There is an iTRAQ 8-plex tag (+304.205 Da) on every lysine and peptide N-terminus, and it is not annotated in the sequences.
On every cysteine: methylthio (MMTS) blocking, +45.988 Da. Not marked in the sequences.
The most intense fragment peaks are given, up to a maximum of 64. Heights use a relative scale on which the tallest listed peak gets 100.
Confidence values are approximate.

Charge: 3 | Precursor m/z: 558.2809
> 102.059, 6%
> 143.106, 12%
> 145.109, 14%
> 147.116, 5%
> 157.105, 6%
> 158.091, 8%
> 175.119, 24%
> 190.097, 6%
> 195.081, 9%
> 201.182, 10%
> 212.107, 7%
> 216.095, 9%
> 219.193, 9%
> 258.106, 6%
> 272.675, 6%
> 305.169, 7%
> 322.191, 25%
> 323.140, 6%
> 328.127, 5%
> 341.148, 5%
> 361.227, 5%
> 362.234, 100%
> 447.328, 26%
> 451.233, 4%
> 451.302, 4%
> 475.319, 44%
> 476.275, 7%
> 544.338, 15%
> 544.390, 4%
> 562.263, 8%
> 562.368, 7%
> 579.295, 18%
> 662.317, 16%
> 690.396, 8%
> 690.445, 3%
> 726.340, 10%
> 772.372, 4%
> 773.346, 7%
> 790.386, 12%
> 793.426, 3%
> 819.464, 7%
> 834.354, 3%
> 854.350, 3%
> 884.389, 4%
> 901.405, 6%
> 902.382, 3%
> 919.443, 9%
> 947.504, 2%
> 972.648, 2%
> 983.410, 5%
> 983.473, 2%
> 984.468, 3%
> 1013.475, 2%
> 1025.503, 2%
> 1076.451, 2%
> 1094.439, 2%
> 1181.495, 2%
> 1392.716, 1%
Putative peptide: GISQEQM(ox)QEFR - 99%
Mass error: +0.9 ppm; Share of listed intensity explained: 58%; Bond coverage: 9 of 10; Measured neutral mass: 1671.821 Da; Order not shown by the fragments: S3-Q4
Ion assignments: 362.234 -> b1, 475.319 -> b2, 447.328 -> a2, 322.191 -> y2, 175.119 -> y1, 579.295 -> y4, 544.338 -> b3-H2O, 790.386 -> y6-CH4SO, 690.396 -> b4, 562.263 -> y4-NH3, 158.091 -> y1-NH3, 819.464 -> b5, 258.106 -> QE internal, 983.410 -> y7, 451.233 -> y3, 947.504 -> b6, 1094.439 -> y8-NH3, 1181.495 -> y9-NH3

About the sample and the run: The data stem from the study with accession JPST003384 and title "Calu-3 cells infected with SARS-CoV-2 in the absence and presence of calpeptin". The sample was sourced from Homo sapiens. Sample conditions: strain: Calu-3; material: cells. Protease for the digest: trypsin. For these measurements the instrument was TripleTOF 5600.